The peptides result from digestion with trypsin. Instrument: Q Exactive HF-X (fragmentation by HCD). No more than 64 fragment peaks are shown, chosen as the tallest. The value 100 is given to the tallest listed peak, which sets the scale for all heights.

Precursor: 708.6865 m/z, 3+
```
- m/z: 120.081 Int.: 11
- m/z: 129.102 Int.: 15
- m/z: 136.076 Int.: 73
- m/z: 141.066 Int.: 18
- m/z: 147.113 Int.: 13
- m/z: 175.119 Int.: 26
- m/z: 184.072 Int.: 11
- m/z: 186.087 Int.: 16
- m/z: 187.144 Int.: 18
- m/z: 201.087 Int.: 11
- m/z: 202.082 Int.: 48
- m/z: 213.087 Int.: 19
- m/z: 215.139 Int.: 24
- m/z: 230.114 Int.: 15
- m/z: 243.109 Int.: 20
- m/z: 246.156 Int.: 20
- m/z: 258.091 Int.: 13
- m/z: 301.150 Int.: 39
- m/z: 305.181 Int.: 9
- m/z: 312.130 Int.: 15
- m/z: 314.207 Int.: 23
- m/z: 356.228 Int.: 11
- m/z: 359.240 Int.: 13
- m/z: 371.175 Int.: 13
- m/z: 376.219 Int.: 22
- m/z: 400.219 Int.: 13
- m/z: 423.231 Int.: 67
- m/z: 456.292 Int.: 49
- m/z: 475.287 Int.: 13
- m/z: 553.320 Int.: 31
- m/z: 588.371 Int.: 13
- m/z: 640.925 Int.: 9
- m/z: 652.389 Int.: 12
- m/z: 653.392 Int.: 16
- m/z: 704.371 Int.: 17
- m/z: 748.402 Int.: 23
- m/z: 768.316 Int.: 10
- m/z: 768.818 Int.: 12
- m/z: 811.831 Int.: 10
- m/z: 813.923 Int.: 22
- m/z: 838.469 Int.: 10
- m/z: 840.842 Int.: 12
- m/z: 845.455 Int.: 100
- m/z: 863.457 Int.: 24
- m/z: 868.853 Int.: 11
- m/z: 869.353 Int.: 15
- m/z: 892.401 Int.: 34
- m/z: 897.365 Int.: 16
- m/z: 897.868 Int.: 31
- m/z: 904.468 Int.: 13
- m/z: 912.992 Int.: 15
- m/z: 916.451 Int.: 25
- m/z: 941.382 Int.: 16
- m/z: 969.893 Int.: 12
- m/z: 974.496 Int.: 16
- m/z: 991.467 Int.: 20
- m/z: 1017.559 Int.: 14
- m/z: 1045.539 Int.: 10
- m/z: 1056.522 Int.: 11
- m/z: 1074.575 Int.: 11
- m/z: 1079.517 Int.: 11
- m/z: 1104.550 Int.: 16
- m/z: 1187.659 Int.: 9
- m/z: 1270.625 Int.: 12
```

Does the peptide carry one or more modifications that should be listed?
Yes. Modification list: a diglycine remnant of ubiquitin on K1 and carbamidomethylation on C12.

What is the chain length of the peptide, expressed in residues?
The peptide has 18 residues.

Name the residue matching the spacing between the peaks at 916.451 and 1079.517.
The step is 163.066; tyrosine (Y) has residue mass 163.063 and matches it.

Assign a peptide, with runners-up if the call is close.
  K(gg)IFNSPDYAEPC(cam)LVASAK, 99%

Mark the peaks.
- 120.081: F immonium
- 129.102: y(1)-H2O
- 136.076: Y immonium
- 147.113: y(1)
- 230.114: internal-ASA
- 305.181: y(3)
- 356.228: b(2)
- 371.175: internal-PC(cam)L
- 376.219: y(4)
- 423.231: y(8)²⁺
- 475.287: y(5)
- 588.371: y(6)
- 704.371: b(5)
- 748.402: y(7)
- 845.455: y(8)
- 916.451: b(7)
- 974.496: y(9)
- 1045.539: y(10)
- 1079.517: b(8)
Looks chimeric with: SNVVVMAATNRPNSIDPALR, charge 3, m/z 709.04; its peaks: y(1) 175.119, b(2) 202.082, b(3) 301.150, y(3) 359.240, b(4) 400.219, y(4) 456.292